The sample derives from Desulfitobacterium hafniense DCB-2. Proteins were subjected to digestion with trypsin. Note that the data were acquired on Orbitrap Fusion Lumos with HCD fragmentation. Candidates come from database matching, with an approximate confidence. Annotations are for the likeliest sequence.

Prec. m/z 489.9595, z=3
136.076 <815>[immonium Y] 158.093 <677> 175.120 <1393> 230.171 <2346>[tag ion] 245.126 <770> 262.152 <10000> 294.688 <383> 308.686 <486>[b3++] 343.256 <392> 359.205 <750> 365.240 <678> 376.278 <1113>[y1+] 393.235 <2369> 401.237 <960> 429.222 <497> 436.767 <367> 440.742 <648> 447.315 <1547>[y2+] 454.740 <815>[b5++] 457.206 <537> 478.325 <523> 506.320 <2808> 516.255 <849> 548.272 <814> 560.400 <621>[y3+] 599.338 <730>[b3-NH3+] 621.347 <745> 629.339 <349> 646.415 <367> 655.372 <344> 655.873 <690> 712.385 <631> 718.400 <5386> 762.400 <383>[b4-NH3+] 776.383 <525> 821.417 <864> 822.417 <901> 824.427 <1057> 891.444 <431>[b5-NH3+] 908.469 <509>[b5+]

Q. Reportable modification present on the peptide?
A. Yes. The peptide carries the following: a TMT 6/10/11-plex tag on the N-terminus and a TMT 6/10/11-plex tag on K8.

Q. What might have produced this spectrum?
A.
1. [+229.1629]-RTEYELAK[+229.1629] | 99%

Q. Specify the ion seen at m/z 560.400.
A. Identity of m/z 560.400: y3+ - the last 3 residues (LAK), charge 1+.